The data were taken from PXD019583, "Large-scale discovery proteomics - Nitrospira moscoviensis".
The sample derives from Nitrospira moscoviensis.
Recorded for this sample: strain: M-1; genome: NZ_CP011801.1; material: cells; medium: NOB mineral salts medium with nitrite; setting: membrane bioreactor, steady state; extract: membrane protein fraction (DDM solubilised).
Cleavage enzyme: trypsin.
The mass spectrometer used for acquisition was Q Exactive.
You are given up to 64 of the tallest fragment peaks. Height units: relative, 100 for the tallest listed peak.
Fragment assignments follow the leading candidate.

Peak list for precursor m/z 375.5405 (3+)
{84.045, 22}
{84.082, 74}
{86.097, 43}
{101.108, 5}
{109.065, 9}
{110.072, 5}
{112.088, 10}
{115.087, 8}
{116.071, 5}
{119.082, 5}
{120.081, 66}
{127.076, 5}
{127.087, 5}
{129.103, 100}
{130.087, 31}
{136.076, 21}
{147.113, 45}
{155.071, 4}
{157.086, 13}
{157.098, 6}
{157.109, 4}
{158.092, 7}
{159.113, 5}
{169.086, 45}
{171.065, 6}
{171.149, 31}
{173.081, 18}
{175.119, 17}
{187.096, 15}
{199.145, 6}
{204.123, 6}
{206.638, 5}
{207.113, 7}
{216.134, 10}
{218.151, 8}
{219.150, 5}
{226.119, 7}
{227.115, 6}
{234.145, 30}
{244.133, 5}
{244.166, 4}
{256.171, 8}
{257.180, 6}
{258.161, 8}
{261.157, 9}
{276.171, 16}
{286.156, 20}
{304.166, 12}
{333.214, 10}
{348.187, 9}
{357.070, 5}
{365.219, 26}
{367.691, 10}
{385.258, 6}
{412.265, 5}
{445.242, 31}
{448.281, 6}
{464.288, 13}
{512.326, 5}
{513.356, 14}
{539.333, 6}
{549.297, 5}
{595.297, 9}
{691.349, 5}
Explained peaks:
147.113	y1 +K
234.145	y2 +S
333.214	y3 +V
244.133	b4^2
129.103	y1-H2O
130.087	y1-NH3
216.134	y2-H2O
549.297	y5-H2O
84.045	imm. Q-NH3
84.082	imm. K-NH3
101.108	imm. K
112.088	imm. R-NH3
120.081	imm. F
Likeliest peptide: TQRTASFVSK (confidence 0.90)
Modifications: none | Calculated monoisotopic mass: 1123.5986 Da | Explained intensity: 42% | Protein's organism: Nitrospira moscoviensis | Order not shown by the fragments: T1-T4, A5-F7